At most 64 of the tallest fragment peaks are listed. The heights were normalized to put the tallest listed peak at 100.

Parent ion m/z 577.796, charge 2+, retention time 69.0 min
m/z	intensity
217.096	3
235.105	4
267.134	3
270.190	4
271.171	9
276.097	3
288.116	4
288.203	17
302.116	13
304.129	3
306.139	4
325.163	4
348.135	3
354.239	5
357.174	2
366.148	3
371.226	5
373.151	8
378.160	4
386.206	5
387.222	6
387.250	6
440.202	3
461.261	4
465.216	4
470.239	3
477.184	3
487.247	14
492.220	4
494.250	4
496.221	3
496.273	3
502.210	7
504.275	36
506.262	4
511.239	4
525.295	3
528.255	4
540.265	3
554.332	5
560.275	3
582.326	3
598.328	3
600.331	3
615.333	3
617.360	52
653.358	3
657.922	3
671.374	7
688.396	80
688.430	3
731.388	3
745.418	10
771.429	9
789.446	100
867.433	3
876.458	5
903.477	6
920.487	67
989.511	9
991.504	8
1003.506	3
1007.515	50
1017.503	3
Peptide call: FSMTALTDLR
Reliability: 99%
Other candidates: -
Modifications: none; Calculated mass: 1153.5801 Da; Cleavages seen: 7 of 9; Observed mass: 1153.577 Da; Residues the ladder does not order: T7-D8, L9-R10
Ion assignments:
217.096	3	b2-H2O
235.105	4	b2
267.134	3	unassigned
270.190	4	y2-H2O
271.171	9	y2-NH3
276.097	3	unassigned
288.116	4	unassigned
288.203	17	y2
302.116	13	unassigned
304.129	3	unassigned
306.139	4	unassigned
325.163	4	unassigned
348.135	3	b3-H2O
354.239	5	unassigned
357.174	2	unassigned
366.148	3	b3
371.226	5	unassigned
373.151	8	unassigned
378.160	4	unassigned
386.206	5	y3-NH3
387.222	6	int TALT
387.250	6	unassigned
440.202	3	unassigned
461.261	4	unassigned
465.216	4	unassigned
470.239	3	unassigned
477.184	3	unassigned
487.247	14	y4-NH3
492.220	4	unassigned
494.250	4	unassigned
496.221	3	unassigned
496.273	3	unassigned
502.210	7	unassigned
504.275	36	y4
506.262	4	unassigned
511.239	4	unassigned
525.295	3	unassigned
528.255	4	unassigned
540.265	3	unassigned
554.332	5	unassigned
560.275	3	unassigned
582.326	3	unassigned
598.328	3	unassigned
600.331	3	y5-NH3
615.333	3	unassigned
617.360	52	y5
653.358	3	unassigned
657.922	3	unassigned
671.374	7	y6-NH3
688.396	80	y6
688.430	3	unassigned
731.388	3	unassigned
745.418	10	unassigned
771.429	9	y7-H2O
789.446	100	y7
867.433	3	unassigned
876.458	5	unassigned
903.477	6	unassigned
920.487	67	y8
989.511	9	y9-H2O
991.504	8	unassigned
1003.506	3	unassigned
1007.515	50	y9
1017.503	3	unassigned

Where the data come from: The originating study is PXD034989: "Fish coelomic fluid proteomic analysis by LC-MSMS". The peptides come from proteins digested with trypsin. Instrument | timsTOF Pro.